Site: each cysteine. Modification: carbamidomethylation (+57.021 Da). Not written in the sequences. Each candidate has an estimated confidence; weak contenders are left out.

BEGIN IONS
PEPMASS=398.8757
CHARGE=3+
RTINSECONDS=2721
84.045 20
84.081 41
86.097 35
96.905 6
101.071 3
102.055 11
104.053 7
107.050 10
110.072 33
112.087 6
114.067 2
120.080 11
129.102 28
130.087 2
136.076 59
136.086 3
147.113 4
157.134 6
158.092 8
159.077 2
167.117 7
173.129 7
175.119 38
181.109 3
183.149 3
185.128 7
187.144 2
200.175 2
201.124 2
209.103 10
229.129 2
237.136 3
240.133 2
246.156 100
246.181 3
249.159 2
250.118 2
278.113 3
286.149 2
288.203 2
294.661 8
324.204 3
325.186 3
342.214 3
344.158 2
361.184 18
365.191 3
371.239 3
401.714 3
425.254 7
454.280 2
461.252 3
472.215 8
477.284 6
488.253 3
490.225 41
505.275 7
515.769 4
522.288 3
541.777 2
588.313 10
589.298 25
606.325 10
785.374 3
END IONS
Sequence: KVNYTVEDAR [very strong]
Mods: none
Monoisotopic mass: 1193.6041 Da
Share of listed intensity explained: 66%
Bonds covered: 7 of 9
Residues the ladder does not order: K1-N3
What each peak is: y1 175.12, y2 246.16, y3 361.18, y4 490.23, y5 589.30, b3 342.21, b4 505.28, b5 606.33, y1-NH3 158.09, y2-NH3 229.13, y3-NH3 344.16, y4-H2O 472.22, y5-H2O++ 286.15, b3-H2O 324.20, b3-NH3 325.19, b4-NH3 488.25, b5-H2O 588.31, b5-H2O++ 294.66, a2 200.18, a4 477.28, int TV-CO 173.13, int TV 201.12, int NY-CO 250.12, int NY 278.11, imm. E-H2O 84.05, imm. K-NH3 84.08, imm. E 102.06, imm. R-NH3 112.09, imm. Y 136.08

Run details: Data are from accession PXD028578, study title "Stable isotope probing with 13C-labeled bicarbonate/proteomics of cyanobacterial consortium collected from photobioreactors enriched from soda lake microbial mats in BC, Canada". The sample: organism: cyanobacterial consortium (Candidatus Phormidium alkaliphilum with heterotrophic bacteria); material: cell pellet; treatment: 13C-bicarbonate (2% 13C); setting: stirred photobioreactor, 16:8 h light:dark. The peptides result from digestion with trypsin. The instrument was Q Exactive, and the fragmentation method was HCD.